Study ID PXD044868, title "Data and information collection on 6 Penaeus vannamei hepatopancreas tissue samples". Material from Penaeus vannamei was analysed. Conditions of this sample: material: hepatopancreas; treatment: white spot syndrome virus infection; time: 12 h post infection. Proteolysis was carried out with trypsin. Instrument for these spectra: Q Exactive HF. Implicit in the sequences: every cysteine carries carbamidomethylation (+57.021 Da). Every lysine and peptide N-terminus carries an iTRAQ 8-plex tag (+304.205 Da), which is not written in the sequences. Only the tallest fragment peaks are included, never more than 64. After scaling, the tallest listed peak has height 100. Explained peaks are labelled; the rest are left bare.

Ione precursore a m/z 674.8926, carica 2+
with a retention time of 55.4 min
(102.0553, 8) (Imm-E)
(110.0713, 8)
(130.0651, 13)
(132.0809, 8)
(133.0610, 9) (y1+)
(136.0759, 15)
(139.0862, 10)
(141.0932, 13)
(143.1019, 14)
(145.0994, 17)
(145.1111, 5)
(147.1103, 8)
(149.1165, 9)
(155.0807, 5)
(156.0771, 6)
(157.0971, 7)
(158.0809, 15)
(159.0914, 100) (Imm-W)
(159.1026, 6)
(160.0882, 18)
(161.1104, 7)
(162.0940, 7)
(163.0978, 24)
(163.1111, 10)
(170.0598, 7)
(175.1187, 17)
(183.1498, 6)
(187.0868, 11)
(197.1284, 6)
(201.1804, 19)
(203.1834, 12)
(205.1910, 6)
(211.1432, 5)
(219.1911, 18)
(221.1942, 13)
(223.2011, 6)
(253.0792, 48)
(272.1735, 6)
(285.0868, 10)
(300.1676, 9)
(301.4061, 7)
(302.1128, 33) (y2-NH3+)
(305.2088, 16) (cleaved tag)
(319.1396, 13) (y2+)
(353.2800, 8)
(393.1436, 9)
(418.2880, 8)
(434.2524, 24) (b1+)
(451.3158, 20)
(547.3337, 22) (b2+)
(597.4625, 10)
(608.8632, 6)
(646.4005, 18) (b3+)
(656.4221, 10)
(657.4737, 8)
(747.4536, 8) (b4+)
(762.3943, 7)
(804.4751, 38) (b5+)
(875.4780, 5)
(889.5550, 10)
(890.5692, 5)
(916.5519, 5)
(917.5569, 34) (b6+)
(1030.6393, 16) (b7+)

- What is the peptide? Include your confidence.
  1. ELVTGILWN	almost certain, 99%

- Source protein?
  Catenin delta-2 (C7M84_003035, A0A423TP76), residues 87 to 95.